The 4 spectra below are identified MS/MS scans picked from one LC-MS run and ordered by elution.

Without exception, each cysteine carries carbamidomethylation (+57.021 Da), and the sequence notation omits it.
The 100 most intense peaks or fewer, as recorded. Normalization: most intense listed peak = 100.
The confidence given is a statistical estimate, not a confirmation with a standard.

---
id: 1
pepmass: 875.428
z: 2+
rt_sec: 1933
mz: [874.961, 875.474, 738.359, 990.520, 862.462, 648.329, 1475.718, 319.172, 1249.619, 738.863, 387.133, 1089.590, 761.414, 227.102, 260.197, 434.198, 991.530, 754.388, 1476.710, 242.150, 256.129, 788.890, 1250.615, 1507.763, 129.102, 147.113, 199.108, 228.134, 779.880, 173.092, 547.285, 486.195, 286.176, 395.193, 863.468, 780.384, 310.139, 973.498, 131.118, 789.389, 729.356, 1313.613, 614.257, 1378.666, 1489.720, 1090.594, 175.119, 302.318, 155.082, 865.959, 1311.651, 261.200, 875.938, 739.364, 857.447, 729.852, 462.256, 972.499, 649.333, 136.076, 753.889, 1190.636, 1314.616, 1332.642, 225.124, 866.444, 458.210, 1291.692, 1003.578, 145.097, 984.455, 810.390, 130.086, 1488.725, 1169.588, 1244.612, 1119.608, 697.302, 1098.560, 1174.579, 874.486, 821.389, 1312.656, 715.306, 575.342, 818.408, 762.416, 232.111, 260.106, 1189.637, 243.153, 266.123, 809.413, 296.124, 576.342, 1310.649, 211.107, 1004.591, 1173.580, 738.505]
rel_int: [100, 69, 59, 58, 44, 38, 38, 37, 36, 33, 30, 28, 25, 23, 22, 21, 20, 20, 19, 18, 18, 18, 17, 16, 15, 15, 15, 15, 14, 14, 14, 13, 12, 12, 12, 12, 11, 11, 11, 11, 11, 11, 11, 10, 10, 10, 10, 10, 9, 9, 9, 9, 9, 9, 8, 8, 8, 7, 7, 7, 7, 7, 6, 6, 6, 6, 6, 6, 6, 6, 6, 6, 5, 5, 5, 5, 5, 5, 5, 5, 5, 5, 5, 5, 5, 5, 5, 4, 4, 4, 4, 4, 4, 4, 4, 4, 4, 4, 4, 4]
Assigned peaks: a2 at 145.10, b2-18 at 155.08, b2 at 173.09, y1 at 175.12, int. TP at 199.11, int. PE at 227.10, int. VQ at 228.13, int. CV-28 at 232.11, b3-18 at 256.13, int. CV at 260.11, y3 at 319.17, int. PEC at 387.13, y4 at 434.20, y5 at 547.29, int. PECVQ at 614.26, y6 at 648.33, y6 iso1 at 649.33, int. PECVQT at 715.31, y13-18^2 at 729.36, y13-18^2 iso1 at 729.85, y13^2 at 738.36, y13^2 iso1 at 738.86, y13^2 iso2 at 739.36, y7 at 761.41, y7 iso1 at 762.42, y14-18^2 at 779.88, y14-18^2 iso1 at 780.38, y14^2 at 788.89, y14^2 iso1 at 789.39, y8 at 862.46, y8 iso1 at 863.47, y9-17 at 973.50, y9 at 990.52, y9 iso1 at 991.53, y10 at 1089.59, y10 iso1 at 1090.59, y11 at 1249.62, y11 iso1 at 1250.62, y12 at 1378.67, y13 at 1475.72, y13 iso1 at 1476.71
Rank 1: ATTPECVQTLTIDSGR picked at isotope +1
Certainty: 0.99
Modified residues: only the fixed ones
Order not fixed by the main ion series: A1-T2, S14-G15

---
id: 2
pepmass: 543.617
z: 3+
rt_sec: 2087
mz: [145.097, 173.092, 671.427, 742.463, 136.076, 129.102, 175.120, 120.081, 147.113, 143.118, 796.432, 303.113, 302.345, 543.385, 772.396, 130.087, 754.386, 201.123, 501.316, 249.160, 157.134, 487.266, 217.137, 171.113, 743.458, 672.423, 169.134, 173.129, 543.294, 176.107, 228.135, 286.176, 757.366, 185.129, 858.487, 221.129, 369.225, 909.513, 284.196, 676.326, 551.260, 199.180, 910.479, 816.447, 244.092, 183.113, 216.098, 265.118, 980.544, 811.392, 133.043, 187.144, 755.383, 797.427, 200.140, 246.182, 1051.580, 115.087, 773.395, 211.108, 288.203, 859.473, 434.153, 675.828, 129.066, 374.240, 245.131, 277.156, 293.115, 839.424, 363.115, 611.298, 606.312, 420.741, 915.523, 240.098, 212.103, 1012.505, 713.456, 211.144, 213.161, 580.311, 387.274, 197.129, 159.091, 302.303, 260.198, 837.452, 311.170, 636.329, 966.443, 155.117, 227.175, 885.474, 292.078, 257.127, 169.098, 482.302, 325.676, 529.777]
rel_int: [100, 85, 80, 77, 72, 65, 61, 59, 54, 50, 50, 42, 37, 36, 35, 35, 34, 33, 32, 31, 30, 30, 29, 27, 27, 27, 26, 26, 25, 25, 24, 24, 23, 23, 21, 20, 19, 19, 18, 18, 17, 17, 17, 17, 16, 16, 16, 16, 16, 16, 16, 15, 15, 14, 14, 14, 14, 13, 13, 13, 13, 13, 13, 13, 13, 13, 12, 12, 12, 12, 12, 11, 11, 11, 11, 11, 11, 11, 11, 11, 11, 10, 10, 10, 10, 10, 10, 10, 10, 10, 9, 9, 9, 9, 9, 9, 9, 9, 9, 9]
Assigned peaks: y1-18 at 129.10, y1-17 at 130.09, imm. C(cam) at 133.04, a2 at 145.10, y1 at 147.11, b2 at 173.09, y2 at 246.18, b3 at 286.18, y12^2 at 606.31, y8 at 796.43, y9 at 909.51, y10 at 980.54, y11 at 1051.58
Rank 1: TALMCAAIGGHADIVK picked at isotope +1
Certainty: 0.99
Modified residues: only the fixed ones
Order not fixed by the main ion series: T1-A2, G9-I14

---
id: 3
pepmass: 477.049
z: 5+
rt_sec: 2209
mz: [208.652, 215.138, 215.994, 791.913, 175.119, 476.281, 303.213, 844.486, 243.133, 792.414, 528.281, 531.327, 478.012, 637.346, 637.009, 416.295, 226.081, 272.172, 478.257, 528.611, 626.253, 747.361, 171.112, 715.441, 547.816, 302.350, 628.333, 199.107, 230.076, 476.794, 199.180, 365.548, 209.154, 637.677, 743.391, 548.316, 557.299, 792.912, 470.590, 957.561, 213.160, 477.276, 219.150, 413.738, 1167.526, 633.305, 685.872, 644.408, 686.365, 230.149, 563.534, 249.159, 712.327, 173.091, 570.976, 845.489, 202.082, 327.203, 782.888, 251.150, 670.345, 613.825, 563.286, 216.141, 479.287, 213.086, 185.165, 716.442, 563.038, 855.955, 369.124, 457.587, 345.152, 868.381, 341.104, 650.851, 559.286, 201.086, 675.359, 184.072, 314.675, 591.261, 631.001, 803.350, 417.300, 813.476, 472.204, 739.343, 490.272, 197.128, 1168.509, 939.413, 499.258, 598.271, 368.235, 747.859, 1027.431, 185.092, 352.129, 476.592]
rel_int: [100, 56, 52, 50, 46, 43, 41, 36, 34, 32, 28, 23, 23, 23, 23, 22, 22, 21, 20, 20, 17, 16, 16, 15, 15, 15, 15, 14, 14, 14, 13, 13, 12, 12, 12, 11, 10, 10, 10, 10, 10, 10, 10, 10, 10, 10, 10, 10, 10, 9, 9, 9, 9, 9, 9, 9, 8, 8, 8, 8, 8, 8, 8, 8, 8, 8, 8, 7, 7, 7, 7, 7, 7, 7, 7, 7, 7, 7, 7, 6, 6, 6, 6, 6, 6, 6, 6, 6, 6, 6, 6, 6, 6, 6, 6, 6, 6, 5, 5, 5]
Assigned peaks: int. PT-28 at 171.11, int. EA-28 at 173.09, y1 at 175.12, int. DP-28 at 185.09, int. PT at 199.11, int. EA at 201.09, int. ND-28 at 202.08, y3^2 at 208.65, y3^2 iso1 at 209.15, int. DP at 213.09, a2 at 215.14, a2 iso1 at 216.14, int. ND at 230.08, int. TK at 230.15, b2 at 243.13, int. HI at 251.15, y2 at 303.21, int. PTK at 327.20, y9^3 at 365.55, y7-18^2 at 413.74, y3 at 416.30, y3 iso1 at 417.30, y11^3 at 457.59, b4 at 472.20, y8^2 at 479.29, y13^3 at 528.28, y13^3 iso1 at 528.61, y4 at 531.33, y9^2 at 547.82, y9^2 iso1 at 548.32, y14^3 at 570.98, int. PDFEH at 626.25, y16^3 at 637.01, y16^3 iso1 at 637.35, y16^3 iso2 at 637.68, y5 at 644.41, y17^3 at 675.36, y11^2 at 685.87, b12^2 at 712.33, y6 at 715.44, y6 iso1 at 716.44, int. PDFEHI at 739.34, y12^2 at 743.39, y13^2 at 791.91, y13^2 iso1 at 792.41, y13^2 iso2 at 792.91, y7 at 844.49, y7 iso1 at 845.49, y14^2 at 855.96, y8 at 957.56
Rank 1: LENDPTKPDFEHIEALDLKR picked at isotope +1
Certainty: 0.99
Modified residues: none
Order not fixed by the main ion series: L1-E2, P5-T6, F10-E11

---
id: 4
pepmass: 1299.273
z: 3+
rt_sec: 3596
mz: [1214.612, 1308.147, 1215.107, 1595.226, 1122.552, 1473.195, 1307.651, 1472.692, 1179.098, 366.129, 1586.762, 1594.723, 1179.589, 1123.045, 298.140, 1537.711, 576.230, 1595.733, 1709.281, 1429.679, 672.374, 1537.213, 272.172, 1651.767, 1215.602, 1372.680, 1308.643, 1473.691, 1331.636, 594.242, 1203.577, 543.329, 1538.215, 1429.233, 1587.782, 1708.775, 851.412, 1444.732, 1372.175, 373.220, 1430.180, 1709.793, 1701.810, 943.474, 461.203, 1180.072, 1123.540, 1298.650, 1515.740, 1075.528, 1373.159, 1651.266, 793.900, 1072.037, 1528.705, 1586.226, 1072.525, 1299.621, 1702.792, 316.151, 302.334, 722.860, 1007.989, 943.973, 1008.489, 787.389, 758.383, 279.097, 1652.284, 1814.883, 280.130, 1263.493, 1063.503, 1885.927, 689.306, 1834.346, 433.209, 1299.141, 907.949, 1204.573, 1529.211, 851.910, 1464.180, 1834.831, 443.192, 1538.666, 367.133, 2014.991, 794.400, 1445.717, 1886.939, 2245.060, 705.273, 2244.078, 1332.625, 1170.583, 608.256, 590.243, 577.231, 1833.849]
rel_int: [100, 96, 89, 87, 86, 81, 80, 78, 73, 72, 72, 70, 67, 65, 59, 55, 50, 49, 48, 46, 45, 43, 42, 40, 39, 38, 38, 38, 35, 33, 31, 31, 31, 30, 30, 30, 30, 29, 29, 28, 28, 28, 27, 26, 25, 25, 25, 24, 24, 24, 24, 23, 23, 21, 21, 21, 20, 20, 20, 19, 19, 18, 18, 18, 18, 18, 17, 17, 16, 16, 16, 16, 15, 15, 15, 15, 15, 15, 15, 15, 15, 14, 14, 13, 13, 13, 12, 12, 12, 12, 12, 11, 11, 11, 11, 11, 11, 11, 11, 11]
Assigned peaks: y2 at 272.17, int. YD at 279.10, b3-18 at 298.14, b3 at 316.15, int. SYD at 366.13, int. SYD iso1 at 367.13, y3 at 373.22, b4-18 at 461.20, y5 at 543.33, b5-18 at 576.23, b5-18 iso1 at 577.23, b5 at 594.24, y6 at 672.37, b6-18 at 689.31, y12^2 at 722.86, y13^2 at 758.38, y7 at 787.39, y14^2 at 793.90, y14^2 iso1 at 794.40, y15^2 at 851.41, y15^2 iso1 at 851.91, y16^2 at 907.95, y17^2 at 943.47, y17^2 iso1 at 943.97, y18^2 at 1007.99, y18^2 iso1 at 1008.49, y19-17^2 at 1063.50, y19^2 at 1072.04, y9 at 1075.53, y20^2 at 1122.55, y20^2 iso1 at 1123.05, y20^2 iso2 at 1123.54, y21-17^2 at 1170.58, y21^2 at 1179.10, y21^2 iso1 at 1179.59, y10 at 1203.58, y10 iso1 at 1204.57, y22^2 at 1214.61, y22^2 iso1 at 1215.11, y22^2 iso2 at 1215.60, b11-18 at 1263.49, y23^2 at 1307.65, y23^2 iso1 at 1308.15, y23^2 iso2 at 1308.64, y11 at 1331.64, y24^2 at 1372.18, y24^2 iso1 at 1372.68, y12 at 1444.73, y26-17^2 at 1464.18, y26^2 at 1472.69, y26^2 iso1 at 1473.20, y26^2 iso2 at 1473.69, y13 at 1515.74, y27-17^2 at 1528.71, y27-17^2 iso1 at 1529.21, y27^2 at 1537.21, y27^2 iso1 at 1537.71, y27^2 iso2 at 1538.22, y28-17^2 at 1586.23, y14 at 1586.76, y28^2 at 1594.72, y28^2 iso1 at 1595.23, y28^2 iso2 at 1595.73, y29^2 at 1651.27, y29^2 iso1 at 1651.77, y15 at 1701.81, y30^2 at 1708.78, y30^2 iso1 at 1709.28, y30^2 iso2 at 1709.79, y16 at 1814.88, y32^2 at 1833.85, y32^2 iso1 at 1834.35, y17 at 1885.93, y17 iso1 at 1886.94, y18 at 2014.99, y20 at 2244.08
Rank 1: EVSYDLDESNEWALTQEALDAALQQCKDEGLTPR picked at isotope +1
Certainty: 0.90
Modified residues: only the fixed ones
Order not fixed by the main ion series: E1-V2, S9-N10, C26-K27, G30-L31, P33-R34

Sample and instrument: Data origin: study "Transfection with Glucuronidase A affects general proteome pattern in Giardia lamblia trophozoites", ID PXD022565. The sample originates from Giardia duodenalis assemblage B. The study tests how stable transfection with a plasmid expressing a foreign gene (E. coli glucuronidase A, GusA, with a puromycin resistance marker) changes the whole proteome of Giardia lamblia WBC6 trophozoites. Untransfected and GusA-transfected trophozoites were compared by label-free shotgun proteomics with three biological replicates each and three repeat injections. Experimental condition: strain: WBC6; material: trophozoites; genotype: wild type (untransfected); medium: modified TYI-S-33. Cleavage enzyme: trypsin. Spectra were recorded on Q Exactive HF using HCD fragmentation.